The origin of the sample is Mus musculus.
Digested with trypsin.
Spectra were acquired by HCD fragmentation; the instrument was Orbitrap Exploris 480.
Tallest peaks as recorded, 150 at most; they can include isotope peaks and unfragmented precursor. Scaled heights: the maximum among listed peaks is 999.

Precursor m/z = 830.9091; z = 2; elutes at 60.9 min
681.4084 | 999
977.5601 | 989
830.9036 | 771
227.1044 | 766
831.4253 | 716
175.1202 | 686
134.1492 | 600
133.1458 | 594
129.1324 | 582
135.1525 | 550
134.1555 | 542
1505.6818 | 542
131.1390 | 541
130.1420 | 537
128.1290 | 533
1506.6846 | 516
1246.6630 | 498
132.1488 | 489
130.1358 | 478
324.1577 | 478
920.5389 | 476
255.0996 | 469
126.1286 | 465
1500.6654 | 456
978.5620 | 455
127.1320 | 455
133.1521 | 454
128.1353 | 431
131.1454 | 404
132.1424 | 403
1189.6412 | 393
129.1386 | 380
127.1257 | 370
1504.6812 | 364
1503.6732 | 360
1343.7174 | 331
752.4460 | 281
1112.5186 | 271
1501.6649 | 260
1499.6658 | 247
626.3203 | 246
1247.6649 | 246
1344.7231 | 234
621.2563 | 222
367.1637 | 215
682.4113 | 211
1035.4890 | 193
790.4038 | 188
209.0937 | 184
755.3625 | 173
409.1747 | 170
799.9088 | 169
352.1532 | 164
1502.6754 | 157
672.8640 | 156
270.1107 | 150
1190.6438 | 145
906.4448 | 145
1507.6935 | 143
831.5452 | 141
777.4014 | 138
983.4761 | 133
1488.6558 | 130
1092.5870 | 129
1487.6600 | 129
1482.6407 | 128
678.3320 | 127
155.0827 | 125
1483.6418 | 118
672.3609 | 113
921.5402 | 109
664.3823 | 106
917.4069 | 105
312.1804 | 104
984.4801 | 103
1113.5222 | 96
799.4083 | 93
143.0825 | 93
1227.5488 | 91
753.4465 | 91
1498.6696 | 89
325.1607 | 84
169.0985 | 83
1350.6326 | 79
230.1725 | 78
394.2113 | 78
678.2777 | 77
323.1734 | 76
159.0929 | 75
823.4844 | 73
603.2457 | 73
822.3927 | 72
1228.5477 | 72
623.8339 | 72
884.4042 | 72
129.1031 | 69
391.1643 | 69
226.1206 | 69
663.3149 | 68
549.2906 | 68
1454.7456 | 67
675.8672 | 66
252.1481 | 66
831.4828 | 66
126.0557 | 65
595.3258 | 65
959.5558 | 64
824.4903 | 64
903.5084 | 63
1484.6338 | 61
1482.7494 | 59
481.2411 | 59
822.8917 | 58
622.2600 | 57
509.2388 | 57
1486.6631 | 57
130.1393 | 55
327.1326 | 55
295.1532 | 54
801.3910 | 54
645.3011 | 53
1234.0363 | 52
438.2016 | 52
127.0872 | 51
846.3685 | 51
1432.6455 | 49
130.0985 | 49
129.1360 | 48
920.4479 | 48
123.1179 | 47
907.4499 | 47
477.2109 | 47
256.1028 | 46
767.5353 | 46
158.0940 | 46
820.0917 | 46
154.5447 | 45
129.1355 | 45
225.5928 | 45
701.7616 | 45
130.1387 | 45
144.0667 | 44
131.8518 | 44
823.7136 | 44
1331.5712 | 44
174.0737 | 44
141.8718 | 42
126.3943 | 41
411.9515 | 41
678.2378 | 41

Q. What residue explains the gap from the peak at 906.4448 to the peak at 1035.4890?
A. The spacing comes out at 129.0442. That corresponds to glutamate (E), residue mass 129.0426.

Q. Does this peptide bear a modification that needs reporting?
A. Yes, the peptide has a TMTpro tag on the N-terminus.

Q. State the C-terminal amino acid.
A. Arginine, i.e. R.

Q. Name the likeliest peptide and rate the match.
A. (tmtpro)-EDEVEEWQHR (90%)

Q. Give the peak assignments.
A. 175.1202 is y1; 312.1804 is y2; 626.3203 is y4; 755.3625 is y5; 884.4042 is y6; 983.4761 is y7; 1112.5186 is y8; 1227.5488 is y9; 549.2906 is b2; 678.3320 is b3; 777.4014 is b4; 906.4448 is b5; 1035.4890 is b6; 158.0940 is y1-NH3; 295.1532 is y2-NH3; 822.3927 is prec-NH3 2+; 830.9036 is prec 2+; 159.0929 is W immonium; 126.1286 is tag reporter; 127.1257 is tag reporter; 127.1320 is tag reporter; 128.1290 is tag reporter; 128.1353 is tag reporter; 129.1324 is tag reporter; 129.1355 is tag reporter; 129.1360 is tag reporter; 129.1386 is tag reporter; 130.1358 is tag reporter; 130.1387 is tag reporter; 130.1393 is tag reporter; 130.1420 is tag reporter; 131.1390 is tag reporter; 131.1454 is tag reporter; 132.1424 is tag reporter; 132.1488 is tag reporter; 133.1458 is tag reporter; 133.1521 is tag reporter; 134.1492 is tag reporter; 134.1555 is tag reporter; 135.1525 is tag reporter; 822.8917 is prec-NH3 2+ M+1; 907.4499 is b5 M+1; 984.4801 is y7 M+1; 1113.5222 is y8 M+1; 1228.5477 is y9 M+1

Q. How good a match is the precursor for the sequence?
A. From the calculated m/z, 830.8980, an error of +13.4 ppm follows.

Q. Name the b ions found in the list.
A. b2, b3, b4, b5 and b6.

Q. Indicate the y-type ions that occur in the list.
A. y1, y2, y4, y5, y6, y7, y8 and y9.